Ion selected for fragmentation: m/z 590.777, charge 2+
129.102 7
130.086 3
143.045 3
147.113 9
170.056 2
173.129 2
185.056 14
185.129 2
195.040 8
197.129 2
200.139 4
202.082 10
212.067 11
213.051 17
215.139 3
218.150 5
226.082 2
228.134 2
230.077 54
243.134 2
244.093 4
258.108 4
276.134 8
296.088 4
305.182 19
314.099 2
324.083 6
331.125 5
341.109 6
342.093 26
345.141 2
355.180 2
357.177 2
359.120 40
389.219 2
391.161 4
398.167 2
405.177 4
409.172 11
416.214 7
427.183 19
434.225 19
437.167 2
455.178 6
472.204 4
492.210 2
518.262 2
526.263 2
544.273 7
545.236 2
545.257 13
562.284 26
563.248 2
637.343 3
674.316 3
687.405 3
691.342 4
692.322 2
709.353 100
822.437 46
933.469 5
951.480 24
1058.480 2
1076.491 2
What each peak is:
| m/z | ion |
|---|---|
| 709.353 | y6 |
| 230.077 | b2 |
| 822.437 | y7 |
| 359.120 | b3 |
| 562.284 | y5 |
| 342.093 | b3-17 |
| 951.480 | y8 |
| 434.225 | y4 |
| 305.182 | y3 |
| 213.051 | b2-17 |
| 545.257 | y5-17 |
| 212.067 | b2-18 |
| 202.082 | a2 |
| 147.113 | y1 |
| 276.134 | int FQ |
| 129.102 | y1-18 |
| 416.214 | y4-18 |
| 544.273 | y5-18 |
| 455.178 | b4-17 |
| 341.109 | b3-18 |
| 218.150 | y2 |
| 933.469 | y8-18 |
| 331.125 | a3 |
| 405.177 | int FQE |
| 472.204 | b4 |
| 244.093 | int NE |
| 200.139 | y2-18 |
| 258.108 | int QE |
| 691.342 | y6-18 |
| 130.086 | y1-17 |
| 215.139 | int EL-28 |
| 492.210 | int FQES |
| 243.134 | int EL |
| 389.219 | int LFQ |
| 226.082 | int NE-18 |
| 345.141 | int QES |
| 692.322 | y6-17 |
| 355.180 | y6^2+ |
| 518.262 | int ELFQ |
| 357.177 | int NEL |
Peptide call: DNELFQESAK
Probability: 99%
Also possible: nothing close
Explained intensity: 84%
Bonds covered: 8 of 9
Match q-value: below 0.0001
Species: Sulfurospirillum multivorans

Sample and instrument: The study covers Sulfurospirillum multivorans and Sulfurospirillum cavolei NBRC 109482. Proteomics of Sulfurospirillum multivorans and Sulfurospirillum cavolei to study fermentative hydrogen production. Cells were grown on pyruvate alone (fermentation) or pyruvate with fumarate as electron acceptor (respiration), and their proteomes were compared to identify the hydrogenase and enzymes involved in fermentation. Recorded for this sample: material: cells; extract: crude extract, short SDS gel cleanup. Protease used: trypsin. Instrument: Orbitrap Fusion; fragmentation: HCD.